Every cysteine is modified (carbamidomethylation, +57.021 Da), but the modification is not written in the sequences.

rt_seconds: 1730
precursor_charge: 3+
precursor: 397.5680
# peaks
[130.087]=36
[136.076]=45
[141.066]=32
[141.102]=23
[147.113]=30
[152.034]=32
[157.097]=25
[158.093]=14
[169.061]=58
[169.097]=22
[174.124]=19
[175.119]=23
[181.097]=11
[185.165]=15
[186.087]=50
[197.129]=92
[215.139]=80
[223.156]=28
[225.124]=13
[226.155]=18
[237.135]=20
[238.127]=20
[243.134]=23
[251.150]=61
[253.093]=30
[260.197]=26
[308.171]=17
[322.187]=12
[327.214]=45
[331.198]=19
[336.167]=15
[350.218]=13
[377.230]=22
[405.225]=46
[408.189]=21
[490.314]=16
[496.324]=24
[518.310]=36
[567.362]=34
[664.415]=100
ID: ELVGQPAVHLK
Certainty: confident
Runners-up: -
Molecular formula: C54H91N15O15 | Theoretical neutral mass: 1189.6819 Da | Precursor mass error: +0.2 ppm | Intensity explained: 38% | Bonds covered: 6 of 10 | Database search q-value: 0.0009 | Protein's organism: Equus caballus | Order taken from the database: E1-L2, V3-Q5, V8-H9
Annotation:
- y1-NH3, 130.087
- y1, 147.113
- a2, 215.139
- b2-H2O, 225.124
- b2, 243.134
- y2, 260.197
- internal-AVH, 308.171
- internal-VHL, 350.218
- internal-PAVH, 405.225
- y4, 496.324
- internal-PAVHL, 518.310
- y5, 567.362
- y6, 664.415

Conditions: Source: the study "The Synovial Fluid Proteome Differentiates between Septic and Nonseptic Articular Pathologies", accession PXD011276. Derived from Equus caballus. Sample conditions: material: synovial fluid; health: osteoarthritis; extract: ProteoMiner low-abundance protein enrichment, on-bead tryptic digest. Protein digestion was performed with trypsin. Measured on Q Exactive.